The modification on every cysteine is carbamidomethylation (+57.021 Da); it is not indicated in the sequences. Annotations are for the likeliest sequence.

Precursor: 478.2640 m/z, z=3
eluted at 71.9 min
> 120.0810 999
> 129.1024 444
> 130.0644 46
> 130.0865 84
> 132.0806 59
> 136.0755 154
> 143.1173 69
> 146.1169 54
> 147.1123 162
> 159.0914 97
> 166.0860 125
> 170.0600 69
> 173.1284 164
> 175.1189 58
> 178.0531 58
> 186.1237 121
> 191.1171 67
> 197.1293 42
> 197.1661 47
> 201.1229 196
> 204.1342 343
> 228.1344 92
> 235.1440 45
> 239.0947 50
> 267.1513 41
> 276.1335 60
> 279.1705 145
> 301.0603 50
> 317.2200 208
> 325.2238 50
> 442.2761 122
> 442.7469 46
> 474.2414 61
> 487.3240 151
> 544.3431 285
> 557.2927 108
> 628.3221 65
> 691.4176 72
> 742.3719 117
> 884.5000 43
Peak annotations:
120.0810: imm(F)
129.1024: y1-H2O+
130.0865: y1-NH3+
147.1123: y1+
186.1237: y2-H2O+
204.1342: y2+
228.1344: int GGL
317.2200: y3+
487.3240: y5+
544.3431: y6+
557.2927: b5+
628.3221: b6+
691.4176: y7+
742.3719: b7+
Candidate sequences:
* KIGEEANFGGLLGK | confident
Formula: C64H105N17O20
Precursor error: -1.4 ppm
Intensity explained: 62%
Backbone bonds with an ion: 8 of 13
Observed mass: 1431.770 Da

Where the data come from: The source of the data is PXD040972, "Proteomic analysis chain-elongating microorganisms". Sample details: organism: Clostridium kluyveri-dominated enrichment culture; material: cell pellet; medium: mineral medium. Digestion was done with trypsin. Which instrument and fragmentation? Q Exactive and HCD.